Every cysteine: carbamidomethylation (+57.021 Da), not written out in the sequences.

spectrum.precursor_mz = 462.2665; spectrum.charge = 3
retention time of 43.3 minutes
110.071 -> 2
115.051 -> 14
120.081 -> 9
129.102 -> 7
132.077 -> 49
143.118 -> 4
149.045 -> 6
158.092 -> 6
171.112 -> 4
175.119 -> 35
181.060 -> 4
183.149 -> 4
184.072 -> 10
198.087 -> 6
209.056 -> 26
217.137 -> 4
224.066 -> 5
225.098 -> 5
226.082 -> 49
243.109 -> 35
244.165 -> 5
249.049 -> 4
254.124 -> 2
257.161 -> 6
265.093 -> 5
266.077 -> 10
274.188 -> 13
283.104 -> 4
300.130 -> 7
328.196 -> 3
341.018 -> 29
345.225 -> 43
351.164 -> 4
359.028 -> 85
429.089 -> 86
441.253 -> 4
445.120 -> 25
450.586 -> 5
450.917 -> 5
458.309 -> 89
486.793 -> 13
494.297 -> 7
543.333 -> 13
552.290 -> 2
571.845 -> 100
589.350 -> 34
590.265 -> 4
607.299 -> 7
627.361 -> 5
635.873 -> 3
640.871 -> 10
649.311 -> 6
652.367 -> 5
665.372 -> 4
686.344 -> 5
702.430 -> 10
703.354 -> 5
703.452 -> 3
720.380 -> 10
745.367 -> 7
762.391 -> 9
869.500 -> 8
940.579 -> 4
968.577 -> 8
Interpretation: NQGLNRLMLAVR (confidence 0.99)
Chemical formula: C58H105N21O16S; Error: +0.6 ppm; Explained intensity: 48%; Backbone bonds with an ion: 10 of 11; Protein: Ribosome quality control complex subunit TCF25 (TCF25, Q9BQ70); Protein's organism: Homo sapiens
Peak assignments:
110.071 -> 2 [n/a]
115.051 -> 14 [n/a]
120.081 -> 9 [n/a]
129.102 -> 7 [n/a]
132.077 -> 49 [n/a]
143.118 -> 4 [internal GL-CO]
149.045 -> 6 [n/a]
158.092 -> 6 [y1-NH3]
171.112 -> 4 [internal GL]
175.119 -> 35 [y1]
181.060 -> 4 [n/a]
183.149 -> 4 [n/a]
184.072 -> 10 [n/a]
198.087 -> 6 [n/a]
209.056 -> 26 [n/a]
217.137 -> 4 [n/a]
224.066 -> 5 [n/a]
225.098 -> 5 [b2-H2O]
226.082 -> 49 [b2-NH3]
243.109 -> 35 [b2]
244.165 -> 5 [n/a]
249.049 -> 4 [n/a]
254.124 -> 2 [n/a]
257.161 -> 6 [y2-NH3]
265.093 -> 5 [n/a]
266.077 -> 10 [n/a]
274.188 -> 13 [y2]
283.104 -> 4 [b3-NH3]
300.130 -> 7 [b3]
328.196 -> 3 [y3-NH3]
341.018 -> 29 [n/a]
345.225 -> 43 [y3]
351.164 -> 4 [n/a]
359.028 -> 85 [n/a]
429.089 -> 86 [n/a]
441.253 -> 4 [n/a]
445.120 -> 25 [n/a]
450.586 -> 5 [n/a]
450.917 -> 5 [n/a]
458.309 -> 89 [y4]
486.793 -> 13 [y8++]
494.297 -> 7 [n/a]
543.333 -> 13 [y9++]
552.290 -> 2 [n/a]
571.845 -> 100 [y10++]
589.350 -> 34 [y5]
590.265 -> 4 [n/a]
607.299 -> 7 [n/a]
627.361 -> 5 [y11-NH3++]
635.873 -> 3 [y11++]
640.871 -> 10 [n/a]
649.311 -> 6 [n/a]
652.367 -> 5 [n/a]
665.372 -> 4 [n/a]
686.344 -> 5 [n/a]
702.430 -> 10 [y6]
703.354 -> 5 [n/a]
703.452 -> 3 [n/a]
720.380 -> 10 [n/a]
745.367 -> 7 [n/a]
762.391 -> 9 [n/a]
869.500 -> 8 [n/a]
940.579 -> 4 [n/a]
968.577 -> 8 [n/a]

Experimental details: This one is from Homo sapiens. Proteins were subjected to digestion with trypsin. Which fragmentation method? HCD.